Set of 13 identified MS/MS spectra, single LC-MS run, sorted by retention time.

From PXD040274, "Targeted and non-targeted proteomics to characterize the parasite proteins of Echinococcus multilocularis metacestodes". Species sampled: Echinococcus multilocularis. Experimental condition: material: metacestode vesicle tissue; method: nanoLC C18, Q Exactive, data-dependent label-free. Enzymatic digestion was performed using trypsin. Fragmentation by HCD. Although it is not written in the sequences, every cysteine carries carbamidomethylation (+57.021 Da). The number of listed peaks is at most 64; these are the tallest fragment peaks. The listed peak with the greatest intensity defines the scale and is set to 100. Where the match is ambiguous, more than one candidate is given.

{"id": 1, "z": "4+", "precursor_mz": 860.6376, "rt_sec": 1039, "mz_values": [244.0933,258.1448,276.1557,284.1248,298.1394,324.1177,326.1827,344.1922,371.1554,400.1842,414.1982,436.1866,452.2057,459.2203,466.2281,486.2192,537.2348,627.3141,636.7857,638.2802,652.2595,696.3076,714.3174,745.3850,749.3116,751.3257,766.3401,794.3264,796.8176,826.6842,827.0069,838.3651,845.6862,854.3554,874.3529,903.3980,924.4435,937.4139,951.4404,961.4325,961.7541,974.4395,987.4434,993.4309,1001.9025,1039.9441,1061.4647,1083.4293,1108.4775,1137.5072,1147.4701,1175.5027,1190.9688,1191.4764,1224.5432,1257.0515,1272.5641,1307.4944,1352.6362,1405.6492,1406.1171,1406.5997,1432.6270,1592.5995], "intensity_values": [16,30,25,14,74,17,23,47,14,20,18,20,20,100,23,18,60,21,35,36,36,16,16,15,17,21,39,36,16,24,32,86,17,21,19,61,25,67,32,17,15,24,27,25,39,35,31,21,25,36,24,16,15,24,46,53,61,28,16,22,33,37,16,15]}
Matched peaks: 276.1557 [y2], 436.1866 [y3], 537.2348 [y4], 652.2595 [y5], 751.3257 [y6], 838.3651 [y7], 951.4404 [y8], 1137.5072 [y10], 1224.5432 [y11], 1352.6362 [y12], 1039.9441 [y20 2+], 1108.4775 [y21 2+], 1257.0515 [y24 2+], 937.4139 [y27 3+], 993.4309 [y29 3+], 344.1922 [b3], 459.2203 [b4], 627.3141 [b6], 924.4435 [b9], 258.1448 [y2-H2O], 1432.6270 [y28-NH3 2+], 326.1827 [b3-H2O], 244.0933 [int. QD], 284.1248 [int. DPA], 298.1394 [int. PAE], 466.2281 [int. PAPAE]
Rank 1: SKQDPAPAEPAEHGSGSHGEDKSGELSVDTCEK at M+3 [confident]
Share of listed intensity explained: 50%; Protein's organism: Echinococcus multilocularis

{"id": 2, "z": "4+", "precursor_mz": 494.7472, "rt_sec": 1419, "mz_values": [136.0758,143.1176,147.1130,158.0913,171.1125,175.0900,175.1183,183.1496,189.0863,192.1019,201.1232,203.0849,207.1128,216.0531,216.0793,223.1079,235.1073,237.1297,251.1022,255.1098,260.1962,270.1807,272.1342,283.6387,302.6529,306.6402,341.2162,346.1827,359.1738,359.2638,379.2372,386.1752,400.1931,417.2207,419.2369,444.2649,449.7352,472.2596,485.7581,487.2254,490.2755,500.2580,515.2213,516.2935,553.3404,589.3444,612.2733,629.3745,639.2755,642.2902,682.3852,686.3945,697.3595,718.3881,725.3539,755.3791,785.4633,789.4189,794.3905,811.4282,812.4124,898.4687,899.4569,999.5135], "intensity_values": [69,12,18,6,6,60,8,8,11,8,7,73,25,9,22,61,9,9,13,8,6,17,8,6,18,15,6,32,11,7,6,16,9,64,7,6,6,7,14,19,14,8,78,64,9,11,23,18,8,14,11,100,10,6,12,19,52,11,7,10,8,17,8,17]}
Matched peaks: 147.1130 [y1], 260.1962 [y2], 359.2638 [y3], 553.3404 [y5], 682.3852 [y6], 811.4282 [y7], 898.4687 [y8], 449.7352 [y8 2+], 999.5135 [y9], 500.2580 [y9 2+], 272.1342 [b2], 386.1752 [b3], 515.2213 [b4], 612.2733 [b5], 306.6402 [b5 2+], 725.3539 [b6], 255.1098 [b2-NH3], 487.2254 [a4], 697.3595 [a6], 400.1931 [int. RNE], 136.0758 [Y immonium]
Rank 1: DRNEPLSYTSEEGHVIK at M+2 [confident]
Share of listed intensity explained: 30%; Protein's organism: Echinococcus multilocularis

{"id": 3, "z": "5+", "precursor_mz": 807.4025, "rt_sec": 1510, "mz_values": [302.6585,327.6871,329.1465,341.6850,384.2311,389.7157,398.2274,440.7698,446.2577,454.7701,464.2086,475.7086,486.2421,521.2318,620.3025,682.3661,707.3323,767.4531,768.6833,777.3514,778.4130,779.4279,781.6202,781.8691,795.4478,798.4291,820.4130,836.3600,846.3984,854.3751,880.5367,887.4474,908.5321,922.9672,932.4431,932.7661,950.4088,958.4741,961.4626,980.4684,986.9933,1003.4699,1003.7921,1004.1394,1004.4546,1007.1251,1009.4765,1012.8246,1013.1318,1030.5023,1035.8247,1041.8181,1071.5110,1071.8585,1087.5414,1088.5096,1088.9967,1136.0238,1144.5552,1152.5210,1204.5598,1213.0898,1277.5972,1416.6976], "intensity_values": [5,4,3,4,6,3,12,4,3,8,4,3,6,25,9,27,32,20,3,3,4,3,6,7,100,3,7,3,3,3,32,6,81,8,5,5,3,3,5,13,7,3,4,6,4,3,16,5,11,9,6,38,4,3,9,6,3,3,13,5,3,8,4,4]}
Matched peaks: 464.2086 [y4], 521.2318 [y5], 620.3025 [y6], 707.3323 [y7], 820.4130 [y8], 1416.6976 [y14], 887.4474 [y17 2+], 922.9672 [y18 2+], 958.4741 [y19 2+], 986.9933 [y20 2+], 1030.5023 [y21 2+], 1087.5414 [y22 2+], 1144.5552 [y23 2+], 1213.0898 [y24 2+], 932.4431 [y28 3+], 961.4626 [y29 3+], 980.4684 [y30 3+], 1009.4765 [y31 3+], 1041.8181 [y32 3+], 486.2421 [b4], 682.3661 [b6], 341.6850 [b6 2+], 795.4478 [b7], 398.2274 [b7 2+], 908.5321 [b8], 454.7701 [b8 2+], 1136.0238 [y23-NH3 2+], 1204.5598 [y24-NH3 2+], 778.4130 [b7-NH3], 389.7157 [b7-NH3 2+], 446.2577 [b8-NH3 2+], 767.4531 [a7], 880.5367 [a8], 329.1465 [int. PSGS]
Rank 1: NSQRPVIIPSGSGGQQHNNSGAASNRPGSLNQLSVGSSDR at M+2 [fairly confident]
Share of listed intensity explained: 81%; Protein's organism: Echinococcus multilocularis

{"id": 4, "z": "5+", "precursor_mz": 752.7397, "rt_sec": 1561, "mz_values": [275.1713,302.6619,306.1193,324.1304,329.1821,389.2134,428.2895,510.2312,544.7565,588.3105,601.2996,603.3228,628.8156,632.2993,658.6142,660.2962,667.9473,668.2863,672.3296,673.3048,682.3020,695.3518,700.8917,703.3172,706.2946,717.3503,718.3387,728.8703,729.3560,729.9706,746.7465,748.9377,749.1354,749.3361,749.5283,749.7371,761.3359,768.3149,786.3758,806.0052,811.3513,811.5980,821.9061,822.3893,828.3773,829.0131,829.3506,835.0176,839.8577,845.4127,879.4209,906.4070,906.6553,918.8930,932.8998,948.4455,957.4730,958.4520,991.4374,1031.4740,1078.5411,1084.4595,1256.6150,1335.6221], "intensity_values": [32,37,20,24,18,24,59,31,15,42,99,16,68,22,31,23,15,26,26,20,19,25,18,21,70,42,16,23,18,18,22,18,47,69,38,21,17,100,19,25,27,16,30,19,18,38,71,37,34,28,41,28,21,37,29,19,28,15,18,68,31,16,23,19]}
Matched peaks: 275.1713 [y3], 389.2134 [y4], 588.3105 [y6], 717.3503 [y7], 845.4127 [y8], 1031.4740 [y10], 1256.6150 [y12], 628.8156 [y12 2+], 672.3296 [y13 2+], 728.8703 [y14 2+], 786.3758 [y15 2+], 821.9061 [y16 2+], 879.4209 [y17 2+], 632.2993 [y18 3+], 991.4374 [y26 3+], 324.1304 [b3], 510.2312 [b5], 673.3048 [b6], 811.3513 [b13 2+], 839.8577 [b14 2+], 932.8998 [b15 2+], 667.9473 [b16 3+], 706.2946 [b17 3+], 729.9706 [b18 3+], 768.3149 [b19 3+], 806.0052 [b20 3+], 835.0176 [b21 3+], 828.3773 [y8-NH3], 306.1193 [b3-H2O], 748.9377 [p-H2O 5+], 749.1354 [p-NH3 5+], 668.2863 [b16 3+ isotope], 749.3361 [p-NH3 5+ isotope]
Rank 1: HGESVYNQENRFCGWHDADLSPKGEQEAQNAGK at M+1 [confident]
Share of listed intensity explained: 56%; Protein's organism: Echinococcus multilocularis

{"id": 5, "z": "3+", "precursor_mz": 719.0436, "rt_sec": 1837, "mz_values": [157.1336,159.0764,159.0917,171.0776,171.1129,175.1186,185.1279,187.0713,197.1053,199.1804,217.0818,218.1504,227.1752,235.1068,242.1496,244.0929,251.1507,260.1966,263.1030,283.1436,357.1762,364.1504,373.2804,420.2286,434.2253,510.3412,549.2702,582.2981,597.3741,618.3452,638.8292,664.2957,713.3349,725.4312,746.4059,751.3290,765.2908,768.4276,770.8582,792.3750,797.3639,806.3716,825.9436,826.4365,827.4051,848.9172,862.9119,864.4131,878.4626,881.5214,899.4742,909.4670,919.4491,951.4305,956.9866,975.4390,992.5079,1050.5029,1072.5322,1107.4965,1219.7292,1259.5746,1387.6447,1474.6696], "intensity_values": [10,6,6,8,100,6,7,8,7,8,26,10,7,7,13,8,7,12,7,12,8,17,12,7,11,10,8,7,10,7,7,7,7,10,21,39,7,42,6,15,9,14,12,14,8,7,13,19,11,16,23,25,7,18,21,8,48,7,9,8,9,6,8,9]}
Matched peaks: 260.1966 [y2], 373.2804 [y3], 510.3412 [y4], 597.3741 [y5], 725.4312 [y6], 881.5214 [y8], 768.4276 [y13 2+], 825.9436 [y14 2+], 899.4742 [y15 2+], 956.9866 [y16 2+], 992.5079 [y17 2+], 171.1129 [b2], 242.1496 [b3], 357.1762 [b4], 770.8582 [b14-NH3 2+], 159.0764 [int. AD-CO], 187.0713 [int. AD], 199.1804 [int. LL-CO], 227.1752 [int. LL], 235.1068 [int. DF-CO], 251.1507 [int. HL], 263.1030 [int. DF]
Rank 1: AVADFDCRPIQGVQSHLLK at M+1 [confident]
Share of listed intensity explained: 45%

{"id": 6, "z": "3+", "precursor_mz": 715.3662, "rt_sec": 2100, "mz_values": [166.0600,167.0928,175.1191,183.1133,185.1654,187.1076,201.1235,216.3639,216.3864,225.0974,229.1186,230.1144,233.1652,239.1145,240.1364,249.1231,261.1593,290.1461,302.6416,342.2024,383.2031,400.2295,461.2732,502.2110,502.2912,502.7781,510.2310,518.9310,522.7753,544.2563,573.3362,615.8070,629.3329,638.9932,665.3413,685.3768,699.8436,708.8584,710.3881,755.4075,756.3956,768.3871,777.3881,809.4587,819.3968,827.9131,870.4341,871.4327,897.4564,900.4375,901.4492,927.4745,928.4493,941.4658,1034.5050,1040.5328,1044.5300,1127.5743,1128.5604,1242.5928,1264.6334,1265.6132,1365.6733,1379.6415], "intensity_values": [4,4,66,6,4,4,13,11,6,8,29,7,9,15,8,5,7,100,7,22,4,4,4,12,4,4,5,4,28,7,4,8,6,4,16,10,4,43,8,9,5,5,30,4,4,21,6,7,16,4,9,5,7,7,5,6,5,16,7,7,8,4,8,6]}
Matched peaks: 175.1191 [y1], 290.1461 [y2], 522.7753 [y9 2+], 615.8070 [y11 2+], 665.3413 [y12 2+], 708.8584 [y13 2+], 777.3881 [y14 2+], 827.9131 [y15 2+], 901.4492 [y16 2+], 638.9932 [y17 3+], 229.1186 [b2], 342.2024 [b3], 927.4745 [b17 2+], 928.4493 [y8-NH3], 768.3871 [y14-H2O 2+], 819.3968 [y15-NH3 2+], 201.1235 [a2], 187.1076 [int. SV], 225.0974 [int. HS], 233.1652 [int. LF-CO], 239.1145 [int. TH], 249.1231 [int. FT], 261.1593 [int. LF]
Rank 1: LDLFTHSVADVSSLRPDDR at M+1 [confident]
Share of listed intensity explained: 63%; Protein's organism: Echinococcus multilocularis

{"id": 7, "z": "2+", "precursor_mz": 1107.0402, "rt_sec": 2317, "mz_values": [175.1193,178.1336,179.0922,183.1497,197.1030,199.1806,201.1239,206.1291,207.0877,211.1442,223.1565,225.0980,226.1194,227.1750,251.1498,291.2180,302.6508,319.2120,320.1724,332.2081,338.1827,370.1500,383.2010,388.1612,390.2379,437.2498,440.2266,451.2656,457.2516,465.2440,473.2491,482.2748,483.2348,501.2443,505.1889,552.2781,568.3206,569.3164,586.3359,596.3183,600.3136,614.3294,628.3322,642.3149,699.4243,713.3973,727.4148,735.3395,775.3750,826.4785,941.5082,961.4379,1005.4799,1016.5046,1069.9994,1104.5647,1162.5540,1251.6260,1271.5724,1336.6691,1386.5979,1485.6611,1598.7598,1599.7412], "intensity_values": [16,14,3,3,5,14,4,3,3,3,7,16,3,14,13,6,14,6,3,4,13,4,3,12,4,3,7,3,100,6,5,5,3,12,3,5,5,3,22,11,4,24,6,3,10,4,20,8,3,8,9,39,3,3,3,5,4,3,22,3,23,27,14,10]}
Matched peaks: 175.1193 [y1], 457.2516 [y4], 735.3395 [y6], 961.4379 [y8], 1271.5724 [y10], 1386.5979 [y11], 1485.6611 [y12], 1598.7598 [y13], 227.1750 [b2], 390.2379 [b3], 614.3294 [b5], 727.4148 [b6], 826.4785 [b7], 941.5082 [b8], 1104.5647 [b9], 1251.6260 [b10], 383.2010 [y3-NH3], 440.2266 [y4-NH3], 596.3183 [b5-H2O], 199.1806 [a2], 586.3359 [a5], 197.1030 [int. SH-CO], 207.0877 [int. SH-H2O], 223.1565 [int. HL-CO], 225.0980 [int. SH], 226.1194 [int. PQ], 251.1498 [int. HL], 320.1724 [int. SHL-H2O], 338.1827 [int. SHL], 370.1500 [int. YSH-H2O], 388.1612 [int. YSH], 437.2498 [int. SHLV], 465.2440 [int. HLVD], 501.2443 [int. LYSH], 505.1889 [int. PEYD]
Rank 1: ILYSHLVDYFPEYDGPQR at M+1 [confident]
Share of listed intensity explained: 78%; Protein's organism: Echinococcus multilocularis

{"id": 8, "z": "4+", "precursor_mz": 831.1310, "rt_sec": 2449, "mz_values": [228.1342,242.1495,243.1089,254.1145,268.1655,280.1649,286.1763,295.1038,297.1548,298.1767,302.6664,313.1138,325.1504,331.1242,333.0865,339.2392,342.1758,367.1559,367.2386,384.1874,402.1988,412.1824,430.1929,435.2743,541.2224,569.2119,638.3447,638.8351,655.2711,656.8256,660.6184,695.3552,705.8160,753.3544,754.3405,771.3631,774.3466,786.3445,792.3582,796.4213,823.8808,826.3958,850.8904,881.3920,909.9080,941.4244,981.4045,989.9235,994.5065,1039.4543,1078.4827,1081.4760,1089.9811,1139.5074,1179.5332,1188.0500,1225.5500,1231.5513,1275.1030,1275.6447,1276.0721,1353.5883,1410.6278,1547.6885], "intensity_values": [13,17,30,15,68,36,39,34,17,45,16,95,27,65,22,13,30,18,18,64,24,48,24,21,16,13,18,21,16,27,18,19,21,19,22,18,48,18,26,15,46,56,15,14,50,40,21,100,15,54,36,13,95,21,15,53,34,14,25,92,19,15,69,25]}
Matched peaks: 435.2743 [y3], 695.3552 [y5], 826.3958 [y6], 941.4244 [y7], 1078.4827 [y8], 1225.5500 [y9], 1410.6278 [y11], 705.8160 [y11 2+], 1547.6885 [y12], 774.3466 [y12 2+], 823.8808 [y13 2+], 881.3920 [y14 2+], 909.9080 [y15 2+], 989.9235 [y16 2+], 1039.4543 [y17 2+], 1089.9811 [y18 2+], 1139.5074 [y19 2+], 1188.0500 [y20 2+], 792.3582 [y20 3+], 1231.5513 [y21 2+], 331.1242 [b3], 430.1929 [b4], 771.3631 [b7], 981.4045 [y16-NH3 2+], 1081.4760 [y18-NH3 2+], 1179.5332 [y20-NH3 2+], 313.1138 [b3-H2O], 412.1824 [b4-H2O], 541.2224 [b5-NH3], 655.2711 [b6-NH3], 753.3544 [b7-H2O], 754.3405 [b7-NH3], 402.1988 [a4], 228.1342 [int. VQ], 243.1089 [int. QN], 280.1649 [int. PVT-H2O], 298.1767 [int. PVT], 333.0865 [int. CGD], 342.1758 [int. NVQ]
Rank 1: ESNVQNVSSPVTVCGDVHGQFHDMMELFR at M+2 [confident]
Share of listed intensity explained: 68%; Protein's organism: Echinococcus multilocularis

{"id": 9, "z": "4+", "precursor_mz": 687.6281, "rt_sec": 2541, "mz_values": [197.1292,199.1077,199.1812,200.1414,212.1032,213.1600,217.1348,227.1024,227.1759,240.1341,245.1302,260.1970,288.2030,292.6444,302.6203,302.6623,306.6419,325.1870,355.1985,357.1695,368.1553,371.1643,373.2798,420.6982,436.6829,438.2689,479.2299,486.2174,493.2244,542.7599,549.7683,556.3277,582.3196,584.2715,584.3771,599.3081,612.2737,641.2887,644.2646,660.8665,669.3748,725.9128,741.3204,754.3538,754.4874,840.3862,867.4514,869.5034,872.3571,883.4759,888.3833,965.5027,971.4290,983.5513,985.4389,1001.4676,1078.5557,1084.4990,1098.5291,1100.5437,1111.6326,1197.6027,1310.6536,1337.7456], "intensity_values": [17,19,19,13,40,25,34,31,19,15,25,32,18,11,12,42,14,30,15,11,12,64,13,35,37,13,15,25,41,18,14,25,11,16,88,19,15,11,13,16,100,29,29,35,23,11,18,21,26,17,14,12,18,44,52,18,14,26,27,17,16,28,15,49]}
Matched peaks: 260.1970 [y2], 373.2798 [y3], 584.3771 [y5], 754.4874 [y7], 869.5034 [y8], 983.5513 [y9], 1111.6326 [y10], 556.3277 [y10 2+], 1337.7456 [y12], 669.3748 [y12 2+], 725.9128 [y13 2+], 197.1292 [b2], 840.3862 [b7], 420.6982 [b7 2+], 971.4290 [b8], 486.2174 [b8 2+], 1084.4990 [b9], 542.7599 [b9 2+], 1197.6027 [b10], 599.3081 [b10 2+], 867.4514 [b23 3+], 660.8665 [y12-NH3 2+], 199.1077 [int. PE-CO], 199.1812 [int. LI-CO], 212.1032 [int. PN], 213.1600 [int. IV], 217.1348 [int. PF-CO], 227.1024 [int. PE], 227.1759 [int. LI], 245.1302 [int. PF], 325.1870 [int. LPN], 355.1985 [int. PEK], 368.1553 [int. ETH], 438.2689 [int. LPNL], 584.2715 [int. PEKND], 612.2737 [int. PFETH], 641.2887 [int. PEKNDG], 741.3204 [int. PFETHE]
Rank 1: VPFETHEMLIVLPEKNDGLPNLLK at M+1 [confident]
Share of listed intensity explained: 64%

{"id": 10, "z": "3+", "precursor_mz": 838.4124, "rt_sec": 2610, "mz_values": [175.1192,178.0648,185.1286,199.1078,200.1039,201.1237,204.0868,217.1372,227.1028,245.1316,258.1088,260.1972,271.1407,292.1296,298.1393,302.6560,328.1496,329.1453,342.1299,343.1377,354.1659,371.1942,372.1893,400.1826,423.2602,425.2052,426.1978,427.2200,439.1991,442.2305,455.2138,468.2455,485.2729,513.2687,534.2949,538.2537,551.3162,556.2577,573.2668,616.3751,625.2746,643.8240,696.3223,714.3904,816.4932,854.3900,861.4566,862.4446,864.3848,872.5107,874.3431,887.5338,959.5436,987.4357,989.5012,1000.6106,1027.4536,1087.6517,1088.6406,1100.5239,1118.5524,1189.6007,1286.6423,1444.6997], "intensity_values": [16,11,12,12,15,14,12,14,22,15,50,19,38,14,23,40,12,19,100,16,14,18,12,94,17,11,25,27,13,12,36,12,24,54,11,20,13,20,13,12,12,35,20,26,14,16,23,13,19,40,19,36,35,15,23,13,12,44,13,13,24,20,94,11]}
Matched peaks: 260.1972 [y2], 423.2602 [y3], 551.3162 [y4], 714.3904 [y5], 861.4566 [y6], 989.5012 [y7], 1118.5524 [y8], 1189.6007 [y9], 1286.6423 [y10], 643.8240 [y10 2+], 1444.6997 [y12], 271.1407 [b3], 400.1826 [b4], 513.2687 [b5], 854.3900 [b8], 534.2949 [y4-NH3], 372.1893 [a4], 485.2729 [a5], 298.1393 [int. PAE], 329.1453 [int. AQE], 342.1299 [int. PED], 371.1942 [int. QEI], 426.1978 [int. PAEQ], 439.1991 [int. QFY], 442.2305 [int. AQEI], 455.2138 [int. IPED], 468.2455 [int. QEIP], 556.2577 [int. PEDIT], 573.2668 [int. PAEQF]
Rank 1: AAQEIPEDITSAPAEQFYQYLK at M+1 [confident]
Share of listed intensity explained: 56%; Protein's organism: Echinococcus multilocularis

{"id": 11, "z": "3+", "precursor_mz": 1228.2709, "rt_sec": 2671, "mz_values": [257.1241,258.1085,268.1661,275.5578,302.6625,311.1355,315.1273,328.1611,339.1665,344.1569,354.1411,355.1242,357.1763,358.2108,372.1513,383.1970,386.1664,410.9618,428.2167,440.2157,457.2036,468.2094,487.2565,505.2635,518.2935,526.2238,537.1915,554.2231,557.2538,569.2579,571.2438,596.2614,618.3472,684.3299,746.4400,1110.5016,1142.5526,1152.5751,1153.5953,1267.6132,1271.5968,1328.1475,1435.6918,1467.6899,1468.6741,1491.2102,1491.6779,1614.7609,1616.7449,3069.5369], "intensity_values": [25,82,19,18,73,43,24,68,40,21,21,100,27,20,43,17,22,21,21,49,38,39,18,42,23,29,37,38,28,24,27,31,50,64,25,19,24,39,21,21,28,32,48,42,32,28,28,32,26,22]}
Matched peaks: 505.2635 [y4], 618.3472 [y5], 746.4400 [y6], 1152.5751 [y9], 1267.6132 [y10], 1467.6899 [y12], 1614.7609 [y13], 1142.5526 [y19 2+], 1271.5968 [y21 2+], 1328.1475 [y22 2+], 1435.6918 [y24 2+], 328.1611 [b3], 457.2036 [b4], 571.2438 [b5], 684.3299 [b6], 1468.6741 [b25 2+], 358.2108 [y3-H2O], 487.2565 [y4-H2O], 1491.2102 [y25-NH3 2+], 311.1355 [b3-NH3], 554.2231 [b5-NH3], 257.1241 [int. QQ], 258.1085 [int. QE], 339.1665 [int. ENL-H2O], 344.1569 [int. QSQ], 354.1411 [int. QEN-H2O], 357.1763 [int. ENL], 372.1513 [int. QEN], 386.1664 [int. QQE], 518.2935 [int. EIKF]
Rank 1: AQQENLQSQIEELN[+0.9840]AEIKFAEDENYKLEQTK at M+1 [fairly confident]
Share of listed intensity explained: 62%; Protein's organism: Echinococcus multilocularis

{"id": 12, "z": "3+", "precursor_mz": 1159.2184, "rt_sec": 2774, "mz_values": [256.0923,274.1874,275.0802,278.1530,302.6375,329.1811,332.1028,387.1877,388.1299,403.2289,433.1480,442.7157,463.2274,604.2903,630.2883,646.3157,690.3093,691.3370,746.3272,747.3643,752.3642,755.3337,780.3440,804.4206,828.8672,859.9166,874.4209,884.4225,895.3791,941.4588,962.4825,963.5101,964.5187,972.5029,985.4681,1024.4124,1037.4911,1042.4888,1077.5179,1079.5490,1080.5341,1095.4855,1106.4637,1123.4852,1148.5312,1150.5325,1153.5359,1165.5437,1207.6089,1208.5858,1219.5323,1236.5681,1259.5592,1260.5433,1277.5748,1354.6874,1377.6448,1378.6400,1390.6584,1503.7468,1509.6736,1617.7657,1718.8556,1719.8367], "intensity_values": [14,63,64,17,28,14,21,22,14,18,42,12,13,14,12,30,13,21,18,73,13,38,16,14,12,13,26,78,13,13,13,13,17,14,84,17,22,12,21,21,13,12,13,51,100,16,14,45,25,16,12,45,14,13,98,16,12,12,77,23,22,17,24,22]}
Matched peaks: 274.1874 [y2], 403.2289 [y3], 646.3157 [y5], 747.3643 [y6], 884.4225 [y7], 442.7157 [y7 2+], 985.4681 [y8], 1148.5312 [y9], 1277.5748 [y10], 1390.6584 [y11], 1503.7468 [y12], 1617.7657 [y13], 859.9166 [y14 2+], 275.0802 [b2], 332.1028 [b3], 433.1480 [b4], 780.3440 [b7], 895.3791 [b8], 1024.4124 [b9], 1123.4852 [b10], 1236.5681 [b11], 1509.6736 [b14], 755.3337 [b14 2+], 828.8672 [b15 2+], 1042.4888 [b19 2+], 1259.5592 [y10-H2O], 1260.5433 [y10-NH3], 630.2883 [y10-H2O 2+], 1106.4637 [b10-NH3], 1219.5323 [b11-NH3], 746.3272 [b14-H2O 2+], 1095.4855 [a10], 329.1811 [int. TNL], 387.1877 [int. LGTD], 463.2274 [int. PIHD], 691.3370 [int. PIHDEV]
Rank 1: NCGTPIHDEVLGTDFVTNLLEYTHTNEEVR at M+2 [confident]
Share of listed intensity explained: 71%; Protein's organism: Echinococcus multilocularis

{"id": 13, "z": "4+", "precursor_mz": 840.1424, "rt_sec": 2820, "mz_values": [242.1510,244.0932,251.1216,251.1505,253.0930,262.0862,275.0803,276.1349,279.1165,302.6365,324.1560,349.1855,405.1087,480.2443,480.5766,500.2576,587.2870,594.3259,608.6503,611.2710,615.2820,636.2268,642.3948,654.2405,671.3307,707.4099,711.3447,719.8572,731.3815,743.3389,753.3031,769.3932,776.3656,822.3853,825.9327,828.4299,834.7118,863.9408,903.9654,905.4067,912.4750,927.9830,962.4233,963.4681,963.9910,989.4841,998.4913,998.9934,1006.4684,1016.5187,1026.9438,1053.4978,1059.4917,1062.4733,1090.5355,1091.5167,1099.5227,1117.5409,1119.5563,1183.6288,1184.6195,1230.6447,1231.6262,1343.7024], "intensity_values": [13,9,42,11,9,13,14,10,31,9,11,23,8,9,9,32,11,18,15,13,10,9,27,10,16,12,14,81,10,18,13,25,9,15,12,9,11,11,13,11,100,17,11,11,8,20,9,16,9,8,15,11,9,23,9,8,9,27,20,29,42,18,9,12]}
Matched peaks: 500.2576 [y4], 615.2820 [y5], 743.3389 [y6], 989.4841 [y8], 1117.5409 [y9], 1230.6447 [y10], 1343.7024 [y11], 863.9408 [y15 2+], 912.4750 [y16 2+], 608.6503 [y16 3+], 275.0803 [b2], 654.2405 [b5], 753.3031 [b6], 1099.5227 [y9-H2O], 903.9654 [y16-NH3 2+], 636.2268 [b5-H2O], 276.1349 [int. AFG], 405.1087 [int. DCE], 594.3259 [int. PPNTAL]
Rank 1: CNMTFVDCEAFGVPPNTALIQFVQDHSTR at M+3 [fairly confident]
Share of listed intensity explained: 33%; Protein's organism: Echinococcus multilocularis